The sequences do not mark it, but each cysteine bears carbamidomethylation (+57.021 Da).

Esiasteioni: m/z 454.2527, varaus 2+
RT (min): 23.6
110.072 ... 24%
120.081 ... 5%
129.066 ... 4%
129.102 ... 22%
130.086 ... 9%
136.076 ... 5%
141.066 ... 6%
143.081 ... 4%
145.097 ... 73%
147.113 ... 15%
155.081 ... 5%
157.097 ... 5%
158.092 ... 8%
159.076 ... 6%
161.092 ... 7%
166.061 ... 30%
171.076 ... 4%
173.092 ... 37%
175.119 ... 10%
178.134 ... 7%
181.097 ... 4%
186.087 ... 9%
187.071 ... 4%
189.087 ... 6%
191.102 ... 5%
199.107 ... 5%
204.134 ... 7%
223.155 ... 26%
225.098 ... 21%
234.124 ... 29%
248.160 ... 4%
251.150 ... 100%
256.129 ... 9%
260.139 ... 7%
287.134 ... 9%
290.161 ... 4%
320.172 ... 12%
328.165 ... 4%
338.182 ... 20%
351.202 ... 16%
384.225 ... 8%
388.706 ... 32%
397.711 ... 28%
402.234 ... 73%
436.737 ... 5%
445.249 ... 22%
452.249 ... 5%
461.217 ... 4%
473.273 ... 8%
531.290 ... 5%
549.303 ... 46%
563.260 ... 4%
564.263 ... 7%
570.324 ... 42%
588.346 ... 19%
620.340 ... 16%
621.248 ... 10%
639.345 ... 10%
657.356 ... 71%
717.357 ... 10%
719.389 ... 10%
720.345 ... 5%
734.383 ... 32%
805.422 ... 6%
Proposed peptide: LHSPAPGTK
Chance of being right: 99%
Calculated mass: 906.4923 Da | Precursor error: -1.6 ppm | Intensity explained: 54% | Bond coverage: 7 of 8 | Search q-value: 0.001 | Observed mass: 906.491 Da | Specificity: one end was not made by the enzyme | Stretches of unproven order: P6-G7
Peak identities: 110.072: imm(H); 129.102: y_1-H2O; 130.086: y_1-NH3; 141.066: GT-H2O internal; 147.113: y_1; 155.081: PG internal; 159.076: GT internal; 223.155: a_2; 225.098: HS internal; 248.160: y_2; 251.150: b_2; 256.129: SPA internal; 320.172: b_3-H2O; 338.182: b_3; 384.225: y_4-H2O; 388.706: y_8-H2O 2+; 397.711: y_8 2+; 402.234: y_4; 445.249: precursor-H2O 2+; 473.273: y_5; 570.324: y_6; 639.345: y_7-H2O; 657.356: y_7

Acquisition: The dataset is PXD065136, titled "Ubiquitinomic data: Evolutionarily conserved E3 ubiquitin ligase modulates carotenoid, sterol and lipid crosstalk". Source organism: Phaffia rhodozyma. Peptides were produced with trypsin as the protease. Instrument: Q Exactive HF-X (fragmentation by HCD).